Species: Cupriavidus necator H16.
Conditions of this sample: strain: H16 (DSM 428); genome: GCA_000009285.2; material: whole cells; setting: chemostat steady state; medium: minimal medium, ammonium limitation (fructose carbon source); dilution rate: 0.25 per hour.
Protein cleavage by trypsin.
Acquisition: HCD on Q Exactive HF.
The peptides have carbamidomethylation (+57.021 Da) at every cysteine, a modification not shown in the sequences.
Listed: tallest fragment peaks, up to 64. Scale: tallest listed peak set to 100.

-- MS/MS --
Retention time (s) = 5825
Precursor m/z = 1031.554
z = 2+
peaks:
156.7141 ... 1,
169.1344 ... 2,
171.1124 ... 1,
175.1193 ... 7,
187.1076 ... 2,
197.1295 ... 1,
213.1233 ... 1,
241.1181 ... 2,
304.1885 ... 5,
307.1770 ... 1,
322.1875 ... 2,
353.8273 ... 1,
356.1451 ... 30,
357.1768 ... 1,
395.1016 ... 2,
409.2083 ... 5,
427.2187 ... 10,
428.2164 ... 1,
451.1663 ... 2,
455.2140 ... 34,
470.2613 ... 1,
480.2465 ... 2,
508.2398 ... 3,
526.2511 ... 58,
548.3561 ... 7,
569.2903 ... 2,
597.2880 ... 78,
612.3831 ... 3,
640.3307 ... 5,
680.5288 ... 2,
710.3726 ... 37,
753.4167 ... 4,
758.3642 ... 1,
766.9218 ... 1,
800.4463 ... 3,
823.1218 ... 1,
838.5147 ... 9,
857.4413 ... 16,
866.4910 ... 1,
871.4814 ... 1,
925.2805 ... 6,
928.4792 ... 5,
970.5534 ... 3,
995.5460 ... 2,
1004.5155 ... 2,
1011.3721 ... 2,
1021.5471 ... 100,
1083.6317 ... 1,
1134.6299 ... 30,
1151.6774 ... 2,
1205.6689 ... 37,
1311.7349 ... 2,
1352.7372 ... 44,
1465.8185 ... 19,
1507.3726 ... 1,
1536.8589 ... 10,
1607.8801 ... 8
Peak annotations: y1 +R at 175.1193, y2 +F at 322.1875, y4 +LL at 548.3561, y8 at 1021.5471, y9 +L at 1134.6299, y10 +A at 1205.6689, y11 +F at 1352.7372, y12 +L at 1465.8185, y13 +A at 1536.8589, b2 +(+26.02)-VD at 241.1181, b3 +D at 356.1451, b4 +V at 455.2140, b5 +A at 526.2511, b6 +A at 597.2880, b7 +L at 710.3726, b8 +F at 857.4413, b9 +A at 928.4792, y8-NH3 at 1004.5155, b5-H2O at 508.2398, a2 at 213.1233, a4 at 427.2187, a6 at 569.2903, int(VA) at 171.1124, int(DVAA) at 357.1768
Putative IDs: {"(+26.02)-VDDVAALFALPFNDLLFR": 0.90}
Mods: an acetaldehyde adduct on the N-terminus
Explained intensity: 86%
Backbone bonds with an ion: 12 of 17
Protein match: Biotin synthase (bioB, Q0KF86)
Residues: 35-52
Taxon: Cupriavidus necator